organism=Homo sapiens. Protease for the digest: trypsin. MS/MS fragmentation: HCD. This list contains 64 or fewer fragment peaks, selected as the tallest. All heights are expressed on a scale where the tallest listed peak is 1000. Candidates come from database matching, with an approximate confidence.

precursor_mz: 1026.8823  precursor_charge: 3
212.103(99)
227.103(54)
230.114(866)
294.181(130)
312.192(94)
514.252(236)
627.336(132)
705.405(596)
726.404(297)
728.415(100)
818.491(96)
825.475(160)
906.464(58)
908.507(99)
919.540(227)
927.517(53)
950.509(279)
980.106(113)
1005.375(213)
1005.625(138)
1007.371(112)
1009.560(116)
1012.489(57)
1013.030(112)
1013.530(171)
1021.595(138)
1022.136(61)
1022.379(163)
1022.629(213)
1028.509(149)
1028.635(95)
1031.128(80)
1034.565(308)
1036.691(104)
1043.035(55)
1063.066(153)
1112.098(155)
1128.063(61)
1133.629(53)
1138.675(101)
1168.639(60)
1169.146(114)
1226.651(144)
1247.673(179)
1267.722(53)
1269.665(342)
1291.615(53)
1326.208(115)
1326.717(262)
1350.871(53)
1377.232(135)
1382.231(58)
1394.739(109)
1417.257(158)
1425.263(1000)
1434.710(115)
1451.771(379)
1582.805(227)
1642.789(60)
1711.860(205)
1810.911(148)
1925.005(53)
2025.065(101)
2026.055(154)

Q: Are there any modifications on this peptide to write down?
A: No, none to report.

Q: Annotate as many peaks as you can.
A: 705.405 y6 | 818.491 y7 | 919.540 y8 | 1034.565 y9 | 1133.629 y10 | 1247.673 y11 | 1394.739 y12 | 1451.771 y13 | 1582.805 y14 | 1711.860 y15 | 1810.911 y16 | 2025.065 y18 | 1013.030 y18++ | 1112.098 y20++ | 1168.639 y21++ | 1269.665 y23++ | 1326.208 y24++ | 1425.263 y26++ | 950.509 y26+++ | 230.114 b2 | 212.103 b2-H2O | 294.181 internal-PTL-H2O | 312.192 internal-PTL | 514.252 internal-PTLSD | 627.336 internal-PTLSDI | 1013.530 y18++ 13C | 1169.146 y21++ 13C | 1326.717 y24++ 13C | 2026.055 y18 13C

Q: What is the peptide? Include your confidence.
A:
* TQPTLSDIVVTLVEMGFNVDTLPAYAKR 99%